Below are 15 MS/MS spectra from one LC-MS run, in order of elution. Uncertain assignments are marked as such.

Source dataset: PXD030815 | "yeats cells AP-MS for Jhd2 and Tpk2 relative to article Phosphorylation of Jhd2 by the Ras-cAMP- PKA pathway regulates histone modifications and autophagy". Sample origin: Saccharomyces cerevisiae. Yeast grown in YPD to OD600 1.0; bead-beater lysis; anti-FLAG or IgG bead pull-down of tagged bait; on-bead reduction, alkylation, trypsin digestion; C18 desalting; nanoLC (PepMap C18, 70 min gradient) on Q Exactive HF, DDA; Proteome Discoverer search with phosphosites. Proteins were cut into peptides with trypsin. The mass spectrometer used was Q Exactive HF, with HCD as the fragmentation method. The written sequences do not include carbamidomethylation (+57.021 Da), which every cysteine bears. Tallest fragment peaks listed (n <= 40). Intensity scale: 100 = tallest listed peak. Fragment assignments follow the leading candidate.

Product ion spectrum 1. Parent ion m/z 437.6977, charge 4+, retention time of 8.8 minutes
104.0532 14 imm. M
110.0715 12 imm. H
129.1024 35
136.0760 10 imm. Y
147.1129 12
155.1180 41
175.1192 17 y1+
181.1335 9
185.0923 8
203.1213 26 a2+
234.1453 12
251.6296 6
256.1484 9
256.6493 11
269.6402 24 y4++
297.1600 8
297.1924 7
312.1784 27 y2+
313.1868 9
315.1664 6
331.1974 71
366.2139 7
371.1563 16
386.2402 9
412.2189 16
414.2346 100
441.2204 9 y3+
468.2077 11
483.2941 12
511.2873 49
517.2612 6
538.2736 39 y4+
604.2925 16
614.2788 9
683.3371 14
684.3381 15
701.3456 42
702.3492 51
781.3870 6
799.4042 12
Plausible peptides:
#1 VMTDKYDENNPEHR, 90%
Mods: none | Mass error: -0.8 ppm | Backbone bonds with an ion: 4 of 13 | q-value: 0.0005 | Protein's organism: Saccharomyces cerevisiae | Observed mass: 1746.762 Da | Cleavage: one end was not made by the enzyme | Order not fixed by the main ion series: V1-N10

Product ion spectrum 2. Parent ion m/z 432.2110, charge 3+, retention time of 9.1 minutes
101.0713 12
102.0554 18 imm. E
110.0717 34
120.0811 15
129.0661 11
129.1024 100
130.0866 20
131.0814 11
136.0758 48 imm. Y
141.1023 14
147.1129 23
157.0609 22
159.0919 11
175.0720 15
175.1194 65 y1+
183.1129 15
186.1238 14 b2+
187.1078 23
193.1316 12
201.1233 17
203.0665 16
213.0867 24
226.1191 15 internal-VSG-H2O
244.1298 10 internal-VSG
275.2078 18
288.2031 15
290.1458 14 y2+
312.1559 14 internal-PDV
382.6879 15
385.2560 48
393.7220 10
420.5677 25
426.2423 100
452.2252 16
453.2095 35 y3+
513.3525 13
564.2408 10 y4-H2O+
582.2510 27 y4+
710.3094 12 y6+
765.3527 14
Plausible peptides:
#1 GKPDVSGAEYDR isolated at M+1, 90%
Mods: none | Backbone bonds with an ion: 6 of 11 | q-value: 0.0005 | Protein's organism: Saccharomyces cerevisiae | Observed mass: 1293.611 Da (M+1 peak) | Order not fixed by the main ion series: G1-K2, P3-S6, G7-A8

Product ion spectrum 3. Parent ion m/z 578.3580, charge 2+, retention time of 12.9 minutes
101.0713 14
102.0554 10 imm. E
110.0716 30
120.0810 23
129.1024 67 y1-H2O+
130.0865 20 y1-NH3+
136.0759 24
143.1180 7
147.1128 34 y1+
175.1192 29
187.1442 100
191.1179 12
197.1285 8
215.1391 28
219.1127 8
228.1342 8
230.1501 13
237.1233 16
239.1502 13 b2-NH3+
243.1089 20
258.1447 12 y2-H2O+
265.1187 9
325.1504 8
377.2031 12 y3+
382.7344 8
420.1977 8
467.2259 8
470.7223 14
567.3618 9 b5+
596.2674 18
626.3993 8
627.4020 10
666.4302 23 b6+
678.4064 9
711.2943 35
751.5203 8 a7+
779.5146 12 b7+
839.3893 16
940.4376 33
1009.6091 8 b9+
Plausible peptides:
#1 VRPTLVITEK, 85%
#2 something unlisted, 15%
Mods: none | Mass error: -0.7 ppm | Backbone bonds with an ion: 4 of 9 | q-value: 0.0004 | Protein's organism: Saccharomyces cerevisiae | Observed mass: 1154.701 Da | Cleavage: one end was not made by the enzyme | Order not fixed by the main ion series: V1-L5, T8-E9

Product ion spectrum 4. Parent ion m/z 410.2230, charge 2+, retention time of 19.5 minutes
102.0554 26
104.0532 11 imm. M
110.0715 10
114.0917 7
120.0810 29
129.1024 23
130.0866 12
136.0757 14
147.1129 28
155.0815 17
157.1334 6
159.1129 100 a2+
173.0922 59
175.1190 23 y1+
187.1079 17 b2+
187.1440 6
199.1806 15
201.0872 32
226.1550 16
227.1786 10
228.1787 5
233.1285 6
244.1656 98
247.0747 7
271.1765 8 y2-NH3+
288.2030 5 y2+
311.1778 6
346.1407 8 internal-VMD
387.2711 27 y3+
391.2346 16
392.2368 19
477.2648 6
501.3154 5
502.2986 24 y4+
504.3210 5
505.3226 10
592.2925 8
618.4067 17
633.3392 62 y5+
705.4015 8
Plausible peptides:
#1 SVMDVIR, 99%
Mods: none | Mass error: -0.7 ppm | Backbone bonds with an ion: 5 of 6 | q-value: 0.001 | Protein's organism: Saccharomyces cerevisiae | Observed mass: 818.431 Da | Cleavage: one end was not made by the enzyme | Order not fixed by the main ion series: S1-V2

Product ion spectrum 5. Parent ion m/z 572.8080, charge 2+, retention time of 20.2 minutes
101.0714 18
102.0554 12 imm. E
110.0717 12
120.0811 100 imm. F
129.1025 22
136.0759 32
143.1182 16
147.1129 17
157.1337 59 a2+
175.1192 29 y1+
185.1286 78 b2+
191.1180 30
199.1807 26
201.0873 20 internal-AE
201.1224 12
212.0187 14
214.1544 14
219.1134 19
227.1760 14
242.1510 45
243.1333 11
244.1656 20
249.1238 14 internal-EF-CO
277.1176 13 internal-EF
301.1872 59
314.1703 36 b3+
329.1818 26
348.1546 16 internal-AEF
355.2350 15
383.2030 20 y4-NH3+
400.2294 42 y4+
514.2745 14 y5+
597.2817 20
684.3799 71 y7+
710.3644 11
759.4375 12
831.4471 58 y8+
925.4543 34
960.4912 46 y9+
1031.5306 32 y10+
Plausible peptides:
#1 IAEFLGNPGAR, 99%
Mods: none | Mass error: -1.9 ppm | Backbone bonds with an ion: 7 of 10 | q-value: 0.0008 | Protein's organism: Saccharomyces cerevisiae | Observed mass: 1143.601 Da | Order not fixed by the main ion series: L5-G6, P8-A10

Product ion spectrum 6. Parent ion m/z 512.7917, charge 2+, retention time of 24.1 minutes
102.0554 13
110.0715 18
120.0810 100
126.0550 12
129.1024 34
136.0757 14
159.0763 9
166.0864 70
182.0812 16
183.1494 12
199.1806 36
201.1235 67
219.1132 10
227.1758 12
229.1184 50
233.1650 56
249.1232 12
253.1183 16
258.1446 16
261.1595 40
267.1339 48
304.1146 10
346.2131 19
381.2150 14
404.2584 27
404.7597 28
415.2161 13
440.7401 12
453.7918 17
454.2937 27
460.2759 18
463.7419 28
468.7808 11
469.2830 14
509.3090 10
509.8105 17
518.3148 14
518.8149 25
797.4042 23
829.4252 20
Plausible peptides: no confident match
Observed mass: 1023.569 Da

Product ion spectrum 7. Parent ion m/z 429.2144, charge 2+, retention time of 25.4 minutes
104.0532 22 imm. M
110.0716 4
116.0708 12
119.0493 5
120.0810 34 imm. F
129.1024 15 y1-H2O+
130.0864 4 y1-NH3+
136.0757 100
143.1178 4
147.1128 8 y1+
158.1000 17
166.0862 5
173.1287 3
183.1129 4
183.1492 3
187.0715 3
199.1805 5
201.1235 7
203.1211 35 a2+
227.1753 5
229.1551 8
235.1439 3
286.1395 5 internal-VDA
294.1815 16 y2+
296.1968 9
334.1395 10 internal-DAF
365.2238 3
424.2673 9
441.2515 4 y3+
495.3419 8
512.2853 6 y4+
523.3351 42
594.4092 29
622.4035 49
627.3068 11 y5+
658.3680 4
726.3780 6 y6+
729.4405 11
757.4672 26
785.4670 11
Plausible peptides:
#1 MVDAFFK, 95%
Mods: none | Mass error: -1.2 ppm | Backbone bonds with an ion: 6 of 6 | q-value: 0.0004 | Protein's organism: Saccharomyces cerevisiae | Observed mass: 856.414 Da | Cleavage: one end was not made by the enzyme | Order not fixed by the main ion series: none

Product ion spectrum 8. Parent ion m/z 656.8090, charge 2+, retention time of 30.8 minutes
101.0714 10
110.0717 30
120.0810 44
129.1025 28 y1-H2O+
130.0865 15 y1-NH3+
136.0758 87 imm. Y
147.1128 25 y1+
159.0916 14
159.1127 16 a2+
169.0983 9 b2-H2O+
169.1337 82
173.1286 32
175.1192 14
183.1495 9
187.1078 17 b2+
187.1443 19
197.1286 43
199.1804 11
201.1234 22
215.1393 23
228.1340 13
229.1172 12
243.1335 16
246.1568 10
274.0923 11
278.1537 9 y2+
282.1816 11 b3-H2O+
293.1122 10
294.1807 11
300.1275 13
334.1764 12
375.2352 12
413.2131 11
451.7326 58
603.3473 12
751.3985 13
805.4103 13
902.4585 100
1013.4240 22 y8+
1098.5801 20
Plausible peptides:
#1 VSIDDDYNIMK, 90%
Mods: none | Mass error: +1.4 ppm | Backbone bonds with an ion: 4 of 10 | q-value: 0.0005 | Protein's organism: Saccharomyces cerevisiae | Observed mass: 1311.603 Da | Cleavage: one end was not made by the enzyme | Order not fixed by the main ion series: V1-S2, D4-I9

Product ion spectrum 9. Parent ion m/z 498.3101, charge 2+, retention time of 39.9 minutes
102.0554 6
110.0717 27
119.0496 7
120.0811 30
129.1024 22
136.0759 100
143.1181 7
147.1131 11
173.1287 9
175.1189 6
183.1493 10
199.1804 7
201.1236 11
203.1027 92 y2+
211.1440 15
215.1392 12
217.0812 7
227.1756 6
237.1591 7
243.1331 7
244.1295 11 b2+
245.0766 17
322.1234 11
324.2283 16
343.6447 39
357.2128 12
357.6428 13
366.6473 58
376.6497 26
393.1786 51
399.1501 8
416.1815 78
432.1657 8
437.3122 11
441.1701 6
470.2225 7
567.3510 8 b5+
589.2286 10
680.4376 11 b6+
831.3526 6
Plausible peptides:
#1 KDPIILIPS, 98%
Mods: none | Mass error: -0.6 ppm | Backbone bonds with an ion: 4 of 8 | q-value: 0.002 | Protein's organism: Saccharomyces cerevisiae | Observed mass: 994.606 Da | Cleavage: one end was not made by the enzyme | Order not fixed by the main ion series: K1-D2, P3-I5, P8-S9

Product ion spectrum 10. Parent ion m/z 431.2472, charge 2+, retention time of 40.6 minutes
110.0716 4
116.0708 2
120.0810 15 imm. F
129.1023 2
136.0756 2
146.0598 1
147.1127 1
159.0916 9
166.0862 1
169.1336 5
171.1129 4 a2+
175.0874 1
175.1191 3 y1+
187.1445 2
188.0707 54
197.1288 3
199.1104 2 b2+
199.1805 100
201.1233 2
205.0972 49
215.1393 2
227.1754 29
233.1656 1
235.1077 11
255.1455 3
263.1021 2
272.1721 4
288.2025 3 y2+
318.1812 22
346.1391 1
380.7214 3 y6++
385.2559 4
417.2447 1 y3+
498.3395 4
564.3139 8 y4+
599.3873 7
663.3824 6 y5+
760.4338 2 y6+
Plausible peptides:
#1 TPVFELR, 90%
#2 DFTLIPR, 5%
Different peptides fit this precursor.
Mods: none | Mass error: +4.9 ppm | Backbone bonds with an ion: 6 of 6 | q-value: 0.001 | Protein's organism: Saccharomyces cerevisiae | Observed mass: 860.480 Da | Cleavage: one end was not made by the enzyme | Order not fixed by the main ion series: none

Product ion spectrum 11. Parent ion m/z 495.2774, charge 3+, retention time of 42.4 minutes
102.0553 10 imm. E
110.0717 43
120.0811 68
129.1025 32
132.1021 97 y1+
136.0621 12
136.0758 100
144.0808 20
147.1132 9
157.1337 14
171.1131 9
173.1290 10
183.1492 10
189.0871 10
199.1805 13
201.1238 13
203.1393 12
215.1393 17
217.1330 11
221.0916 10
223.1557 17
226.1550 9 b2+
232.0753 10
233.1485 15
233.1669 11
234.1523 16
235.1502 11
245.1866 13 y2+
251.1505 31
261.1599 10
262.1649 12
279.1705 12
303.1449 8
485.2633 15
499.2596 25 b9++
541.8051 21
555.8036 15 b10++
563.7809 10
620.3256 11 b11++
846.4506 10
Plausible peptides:
#1 KPSDKPLCAIELL, 90%
Mods: only the fixed ones | Mass error: -0.8 ppm | Backbone bonds with an ion: 5 of 12 | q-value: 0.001 | Protein's organism: Saccharomyces cerevisiae | Observed mass: 1482.810 Da | Cleavage: one end was not made by the enzyme | Order not fixed by the main ion series: K1-P2, S3-A9

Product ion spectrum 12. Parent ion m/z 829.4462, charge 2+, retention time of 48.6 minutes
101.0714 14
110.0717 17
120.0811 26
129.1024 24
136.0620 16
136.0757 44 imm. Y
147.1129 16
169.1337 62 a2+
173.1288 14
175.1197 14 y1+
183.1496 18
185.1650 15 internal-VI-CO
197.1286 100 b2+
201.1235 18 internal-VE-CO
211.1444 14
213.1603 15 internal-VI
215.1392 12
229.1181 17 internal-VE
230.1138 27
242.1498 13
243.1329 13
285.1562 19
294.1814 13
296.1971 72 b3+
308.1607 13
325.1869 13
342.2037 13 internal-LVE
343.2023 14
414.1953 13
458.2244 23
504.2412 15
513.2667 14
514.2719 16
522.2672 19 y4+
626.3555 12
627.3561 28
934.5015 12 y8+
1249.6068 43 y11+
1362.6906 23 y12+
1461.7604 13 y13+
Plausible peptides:
#1 PVVIGEEALVESPYR, 85%
#2 something unlisted, 15%
Mods: none | Mass error: +3.4 ppm | Backbone bonds with an ion: 6 of 14 | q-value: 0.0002 | Protein's organism: Saccharomyces cerevisiae | Observed mass: 1656.878 Da | Order not fixed by the main ion series: P1-V2, G5-E7, A8-E11, S12-Y14

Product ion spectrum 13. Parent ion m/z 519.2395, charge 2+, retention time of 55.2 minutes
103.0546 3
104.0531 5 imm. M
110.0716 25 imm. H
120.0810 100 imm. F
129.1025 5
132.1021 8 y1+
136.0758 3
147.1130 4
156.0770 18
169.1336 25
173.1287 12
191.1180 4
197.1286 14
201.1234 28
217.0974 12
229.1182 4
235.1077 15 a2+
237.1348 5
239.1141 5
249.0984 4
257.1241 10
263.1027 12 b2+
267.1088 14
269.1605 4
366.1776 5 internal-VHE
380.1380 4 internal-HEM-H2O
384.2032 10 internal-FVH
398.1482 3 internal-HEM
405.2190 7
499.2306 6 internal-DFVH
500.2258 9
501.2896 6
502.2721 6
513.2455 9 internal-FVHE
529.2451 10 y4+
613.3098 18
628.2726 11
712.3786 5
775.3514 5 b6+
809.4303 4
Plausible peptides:
#1 FDFVHEMI, 60%
#2 something unlisted, 40%
Observed mass: 1036.464 Da

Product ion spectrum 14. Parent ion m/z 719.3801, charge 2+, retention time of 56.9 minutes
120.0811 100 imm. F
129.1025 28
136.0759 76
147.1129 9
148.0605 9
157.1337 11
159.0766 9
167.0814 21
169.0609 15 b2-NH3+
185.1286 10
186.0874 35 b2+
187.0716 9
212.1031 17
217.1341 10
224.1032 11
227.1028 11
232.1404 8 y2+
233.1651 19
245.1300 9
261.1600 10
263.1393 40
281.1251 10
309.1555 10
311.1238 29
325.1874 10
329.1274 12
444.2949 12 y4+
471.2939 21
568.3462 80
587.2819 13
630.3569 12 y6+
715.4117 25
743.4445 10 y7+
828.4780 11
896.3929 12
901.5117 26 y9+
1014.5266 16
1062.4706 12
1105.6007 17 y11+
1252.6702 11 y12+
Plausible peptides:
#1 GQFGFGTLADIVGR, 99%
Mods: none | Mass error: +3.1 ppm | Backbone bonds with an ion: 7 of 13 | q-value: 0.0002 | Protein's organism: Saccharomyces cerevisiae | Observed mass: 1436.746 Da | Cleavage: one end was not made by the enzyme | Order not fixed by the main ion series: G1-Q2, G4-F5, G6-T7, A9-D10, I11-V12, G13-R14

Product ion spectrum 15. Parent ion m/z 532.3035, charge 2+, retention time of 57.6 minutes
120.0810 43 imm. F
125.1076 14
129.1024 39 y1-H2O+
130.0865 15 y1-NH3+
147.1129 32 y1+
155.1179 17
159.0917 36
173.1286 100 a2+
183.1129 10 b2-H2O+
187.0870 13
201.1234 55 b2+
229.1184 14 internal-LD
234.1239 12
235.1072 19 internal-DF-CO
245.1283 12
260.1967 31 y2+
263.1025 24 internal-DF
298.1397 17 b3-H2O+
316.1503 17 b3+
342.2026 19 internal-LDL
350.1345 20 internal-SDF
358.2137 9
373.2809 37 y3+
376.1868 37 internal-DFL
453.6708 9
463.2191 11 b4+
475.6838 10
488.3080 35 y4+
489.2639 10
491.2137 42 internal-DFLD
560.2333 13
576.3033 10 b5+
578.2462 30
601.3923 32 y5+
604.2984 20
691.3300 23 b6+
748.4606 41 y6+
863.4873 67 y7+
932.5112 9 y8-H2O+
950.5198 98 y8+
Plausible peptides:
#1 LSDFLDLLK, 99%
Mods: none | Mass error: -3.4 ppm | Backbone bonds with an ion: 8 of 8 | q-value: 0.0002 | Protein's organism: Saccharomyces cerevisiae | Observed mass: 1062.592 Da | Cleavage: one end was not made by the enzyme | Order not fixed by the main ion series: none